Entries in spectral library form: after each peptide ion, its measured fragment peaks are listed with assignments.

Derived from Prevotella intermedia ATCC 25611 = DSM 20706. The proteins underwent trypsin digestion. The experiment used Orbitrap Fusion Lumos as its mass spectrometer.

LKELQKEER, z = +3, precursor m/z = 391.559
84.078	2	?
84.080	28	imm(K-NH3)
85.757	2	?
86.094	4	?
86.096	43	imm(L/I)
93.694	2	?
101.071	9	imm(Q)
102.054	4	imm(E)
104.390	3	?
109.566	3	?
110.071	25	?
110.249	2	?
110.868	3	?
112.087	3	imm(R-NH3)
114.730	4	?
115.086	4	?
120.080	6	?
129.102	100	?
136.075	11	?
136.190	3	?
139.086	5	?
143.118	8	?
145.097	4	?
147.113	8	?
155.081	4	?
158.092	6	y(1)-NH3
159.940	4	?
161.988	4	?
167.093	4	?
172.005	4	?
175.119	42	y(1)
178.244	10	?
181.582	4	?
185.128	5	?
186.124	8	?
187.834	4	?
195.113	4	?
197.128	7	?
207.322	4	?
215.139	12	?
232.096	4	?
235.118	5	?
240.134	11	?
242.150	5	?
242.588	4	?
243.736	4	?
250.152	5	?
283.140	7	?
304.161	19	y(2)
329.194	6	?
336.671	9	y(5)-NH3^2
371.229	8	b(3)
384.709	5	?
418.393	5	?
430.587	5	?
433.204	20	y(3)
457.743	8	?
471.090	5	?
500.254	6	?
521.779	11	y(8)-NH3^2
530.295	9	y(8)^2
545.340	5	?
548.284	9	?
561.299	29	y(4)
671.347	5	y(5)-H2O
672.331	7	y(5)-NH3
689.354	16	y(5)
733.436	5	?
802.442	16	y(6)
931.486	20	y(7)
1004.309	6	?
Posterior probability: 0.99

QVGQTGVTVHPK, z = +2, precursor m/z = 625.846
101.071	11	a(1)
110.071	17	imm(H)
129.066	3	?
129.102	10	y(1)-H2O
147.112	9	y(1)
155.117	7	?
169.061	3	?
182.128	15	?
183.113	46	?
186.087	26	internal GQ
200.139	99	a(2)
210.123	16	b(2)-H2O
211.107	16	b(2)-NH3
226.155	14	y(2)-H2O
228.134	27	b(2)
235.119	8	internal HP
237.135	3	internal VH
240.133	3	internal TGV-H2O
242.113	5	?
244.165	100	y(2)
252.098	4	?
258.145	3	internal TGV
267.145	8	b(3)-H2O
268.129	7	b(3)-NH3
270.108	6	?
285.155	30	b(3)
287.135	4	internal GQT
302.182	4	?
338.182	13	internal TVH
341.181	5	?
345.203	5	?
363.214	11	y(3)-H2O
367.209	3	?
368.193	7	?
379.197	3	?
380.201	4	?
381.224	44	y(3)
395.204	8	b(4)-H2O
396.187	9	b(4)-NH3
413.213	3	b(4)
415.273	3	?
462.196	3	?
466.277	6	?
474.767	6	y(9)-H2O^2
475.261	4	y(9)-NH3^2
479.225	6	?
480.207	3	?
480.292	9	y(4)
494.272	19	?
494.762	5	?
495.266	9	b(10)-H2O^2
496.253	3	b(5)-H2O
497.234	13	b(5)-NH3
503.277	3	y(10)-H2O^2
503.774	5	y(10)-NH3^2
512.283	4	y(10)^2
519.219	3	?
536.245	9	?
552.796	3	b(11)^2
554.258	4	b(6)-NH3
567.323	5	?
577.311	5	?
581.340	39	y(5)
595.320	17	?
599.819	3	?
600.318	3	?
607.317	3	?
607.836	9	?
608.329	12	?
616.840	70	parent-H2O^2
617.398	3	?
643.339	3	?
652.340	5	b(7)-H2O
653.327	5	b(7)-NH3
680.407	13	y(6)
718.357	3	?
735.380	5	?
736.364	5	?
737.356	4	?
737.430	57	y(7)
752.403	6	?
753.390	10	b(8)-H2O
762.388	4	?
780.398	25	?
824.458	4	?
834.443	7	?
838.477	64	y(8)
852.456	16	b(9)-H2O
949.509	6	y(9)-NH3
961.522	7	?
962.513	5	?
966.536	10	y(9)
971.501	3	?
972.494	5	?
989.513	23	b(10)-H2O
1005.544	3	y(10)-H2O
1006.536	9	y(10)-NH3
1007.526	7	b(10)
1023.555	85	y(10)
1122.625	7	y(11)
Posterior probability: 0.99